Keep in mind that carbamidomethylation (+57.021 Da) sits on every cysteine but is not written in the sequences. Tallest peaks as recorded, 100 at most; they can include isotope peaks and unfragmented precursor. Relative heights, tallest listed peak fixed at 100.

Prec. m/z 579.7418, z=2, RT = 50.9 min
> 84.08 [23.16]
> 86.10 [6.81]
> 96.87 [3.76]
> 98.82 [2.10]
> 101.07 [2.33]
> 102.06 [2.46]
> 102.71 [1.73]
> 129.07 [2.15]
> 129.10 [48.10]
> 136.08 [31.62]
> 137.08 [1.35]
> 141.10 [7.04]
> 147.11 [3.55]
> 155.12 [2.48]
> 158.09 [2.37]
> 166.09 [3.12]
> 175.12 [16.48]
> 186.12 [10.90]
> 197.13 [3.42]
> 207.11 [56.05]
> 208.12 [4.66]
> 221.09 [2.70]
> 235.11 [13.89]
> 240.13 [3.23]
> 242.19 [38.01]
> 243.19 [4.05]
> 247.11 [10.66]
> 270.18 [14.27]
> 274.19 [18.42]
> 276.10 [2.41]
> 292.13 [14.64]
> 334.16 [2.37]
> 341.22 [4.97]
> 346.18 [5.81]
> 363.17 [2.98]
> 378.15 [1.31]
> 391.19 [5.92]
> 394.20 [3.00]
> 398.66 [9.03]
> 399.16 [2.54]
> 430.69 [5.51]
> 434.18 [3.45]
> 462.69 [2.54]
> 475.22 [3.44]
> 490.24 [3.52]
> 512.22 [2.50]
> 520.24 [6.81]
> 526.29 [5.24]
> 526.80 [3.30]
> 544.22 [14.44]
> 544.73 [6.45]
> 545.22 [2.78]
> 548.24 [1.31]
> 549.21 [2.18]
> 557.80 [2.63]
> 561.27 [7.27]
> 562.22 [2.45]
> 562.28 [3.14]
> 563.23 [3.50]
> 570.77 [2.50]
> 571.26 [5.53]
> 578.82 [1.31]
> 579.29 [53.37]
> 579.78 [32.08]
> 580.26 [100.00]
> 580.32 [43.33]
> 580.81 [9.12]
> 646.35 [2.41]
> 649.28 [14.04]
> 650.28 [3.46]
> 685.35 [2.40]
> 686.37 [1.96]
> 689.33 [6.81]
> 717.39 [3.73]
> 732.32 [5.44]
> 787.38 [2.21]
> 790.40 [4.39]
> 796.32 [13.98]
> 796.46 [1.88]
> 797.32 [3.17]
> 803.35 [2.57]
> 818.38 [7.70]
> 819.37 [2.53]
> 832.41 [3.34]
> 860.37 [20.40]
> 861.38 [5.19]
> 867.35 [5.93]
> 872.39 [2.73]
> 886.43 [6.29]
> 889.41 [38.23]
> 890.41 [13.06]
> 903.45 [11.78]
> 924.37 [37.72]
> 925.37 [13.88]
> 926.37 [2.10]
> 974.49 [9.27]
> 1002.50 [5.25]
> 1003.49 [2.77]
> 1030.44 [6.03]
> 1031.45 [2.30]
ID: AYGAM[+15.9949]EESER
Conf.: 0.99
Other possibilities: none
Chemical formula: C46H71N13O20S
Precursor error: +2.7 ppm
Explained intensity: 34%
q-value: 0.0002
Precursor neutral mass: 1157.469 Da
Assigned peaks:
m/z 207.11: a2
m/z 924.37: y8
m/z 136.08: Imm-Y
m/z 860.37: y8-64
m/z 175.12: y1
m/z 292.13: b3
m/z 544.22: y9(2+)
m/z 649.28: y5
m/z 796.32: y6
m/z 235.11: b2
m/z 925.37: y8+i
m/z 398.66: y6(2+)
m/z 520.24: y4
m/z 544.73: y9(2+)+i
m/z 867.35: y7
m/z 391.19: y3
m/z 430.69: y8-64(2+)
m/z 732.32: y6-64
m/z 861.38: y8-64+i
m/z 208.12: a2+i
m/z 650.28: y5+i
m/z 434.18: y7(2+)
m/z 797.32: y6+i
m/z 363.17: b4
m/z 803.35: y7-64
m/z 462.69: y8(2+)
m/z 399.16: y6(2+)+i
m/z 512.22: y9-64(2+)
m/z 102.06: Imm-E
m/z 276.10: internal GAM[+15.9949]
m/z 158.09: y1-17
m/z 926.37: y8+2i
m/z 137.08: Imm-Y+i

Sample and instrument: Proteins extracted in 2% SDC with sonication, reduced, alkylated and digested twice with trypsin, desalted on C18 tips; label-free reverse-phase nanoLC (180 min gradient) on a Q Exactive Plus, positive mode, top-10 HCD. Proteolysis was carried out with trypsin. The fragments were produced by HCD.